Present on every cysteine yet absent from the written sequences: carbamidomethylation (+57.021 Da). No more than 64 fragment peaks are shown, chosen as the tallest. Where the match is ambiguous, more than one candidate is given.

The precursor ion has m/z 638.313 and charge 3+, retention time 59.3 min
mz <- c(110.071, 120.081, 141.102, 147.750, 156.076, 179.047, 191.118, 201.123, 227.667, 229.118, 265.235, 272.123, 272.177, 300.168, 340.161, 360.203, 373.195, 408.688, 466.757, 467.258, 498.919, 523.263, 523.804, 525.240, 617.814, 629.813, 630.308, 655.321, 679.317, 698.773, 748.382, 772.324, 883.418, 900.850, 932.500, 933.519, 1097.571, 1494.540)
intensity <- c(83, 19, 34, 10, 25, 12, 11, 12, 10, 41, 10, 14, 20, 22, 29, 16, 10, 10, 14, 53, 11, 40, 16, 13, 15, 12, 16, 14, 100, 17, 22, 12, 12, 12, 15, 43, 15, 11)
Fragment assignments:
110.071	Imm-H
120.081	Imm-F
156.076	y1
201.123	LD-CO internal
229.118	LD internal
272.123	b3
340.161	y7 2+
408.688	y8 2+
525.240	y5
617.814	b11 2+
629.813	y12 2+
655.321	b6
679.317	y7
883.418	b8
1097.571	b10
Best candidate: GDVFHVLDTLHPGPGQSH (90%)
Modified residues: none
Chemical formula: C85H125N25O26
Calculated mass: 1911.9228 Da
Intensity explained: 49%
Taxon: Homo sapiens
Neutral mass: 1911.917 Da
Peptide ends: one end was not made by the enzyme

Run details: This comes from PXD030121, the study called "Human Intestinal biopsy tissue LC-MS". The sample material stems from Homo sapiens. Sample details: material: colon biopsy tissue; clinical group: severe ulcerative colitis; treatment: none (no infliximab history). Proteins were cut into peptides with trypsin. Fragmentation by HCD; spectra measured on Orbitrap Exploris 480.